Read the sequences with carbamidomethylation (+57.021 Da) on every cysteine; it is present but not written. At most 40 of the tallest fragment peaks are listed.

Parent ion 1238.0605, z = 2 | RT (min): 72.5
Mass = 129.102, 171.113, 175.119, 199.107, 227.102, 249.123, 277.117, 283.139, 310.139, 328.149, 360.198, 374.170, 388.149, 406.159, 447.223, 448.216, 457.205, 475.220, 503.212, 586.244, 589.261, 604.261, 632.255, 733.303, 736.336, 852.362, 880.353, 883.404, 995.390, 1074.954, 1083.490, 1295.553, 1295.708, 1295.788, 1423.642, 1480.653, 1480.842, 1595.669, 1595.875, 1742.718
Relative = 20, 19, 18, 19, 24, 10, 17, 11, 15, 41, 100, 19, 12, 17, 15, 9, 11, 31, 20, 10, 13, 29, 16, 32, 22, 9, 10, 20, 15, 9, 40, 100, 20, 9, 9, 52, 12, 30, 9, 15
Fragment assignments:
| m/z | ion |
|---|---|
| 171.113 | a2 |
| 175.119 | y1 |
| 199.107 | b2 |
| 227.102 | PE internal |
| 249.123 | EF-CO internal |
| 277.117 | EF internal |
| 310.139 | b3-H2O |
| 328.149 | b3 |
| 360.198 | y3 |
| 374.170 | PEF internal |
| 388.149 | EFE-H2O internal |
| 406.159 | EFE internal |
| 447.223 | a4 |
| 448.216 | FN(+0.98)GK internal |
| 457.205 | b4-H2O |
| 475.220 | b4 |
| 503.212 | PEFE internal |
| 586.244 | b5-H2O |
| 604.261 | b5 |
| 632.255 | PEFEE internal |
| 733.303 | b6 |
| 736.336 | y6 |
| 883.404 | y7 |
| 995.390 | b8 |
Leading candidate: TPEFEEFN(+0.98)GKPDSLFFNDGQR (prob. 98%)
Molecular formula: C111H155N27O38 | Theoretical neutral mass: 2474.1026 Da | Mass error: +1.5 ppm | Matched intensity: 59% | Backbone bonds with an ion: 10 of 20 | Organism: Homo sapiens

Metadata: The sample was prepared from Homo sapiens. Sample details: clinical group: histologically normal; time: adult; material: ovary; extract: basic reversed-phase peptide fractionation; method: basic reversed-phase fractionation, LTQ Orbitrap Elite; fraction: 06. Proteins were proteolysed with trypsin. The experiment used HCD for fragmentation.